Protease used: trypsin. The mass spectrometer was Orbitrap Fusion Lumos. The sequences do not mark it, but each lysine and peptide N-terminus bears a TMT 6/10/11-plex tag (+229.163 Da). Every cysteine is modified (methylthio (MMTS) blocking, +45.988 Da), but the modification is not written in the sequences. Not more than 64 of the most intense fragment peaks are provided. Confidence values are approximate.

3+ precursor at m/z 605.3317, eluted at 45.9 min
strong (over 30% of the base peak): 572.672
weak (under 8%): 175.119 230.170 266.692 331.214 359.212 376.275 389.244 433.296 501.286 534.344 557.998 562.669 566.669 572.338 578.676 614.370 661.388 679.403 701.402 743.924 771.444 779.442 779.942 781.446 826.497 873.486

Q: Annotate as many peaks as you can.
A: y1 at 175.119 | tag ion at 230.170 | y2++ at 266.692 | y3++ at 331.214 | b1 at 359.212 | b3 at 501.286 | prec-H3PO4+++ at 572.672 | b4 at 614.370 | y11-H3PO4++ at 679.403 | b5 at 701.402 | b11-H3PO4++ at 771.444 | b7 at 873.486

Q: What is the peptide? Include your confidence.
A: {"EAALSTALS[Phospho]EKR": "95%"}

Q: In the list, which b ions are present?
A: b1, b3, b4, b5 and b7.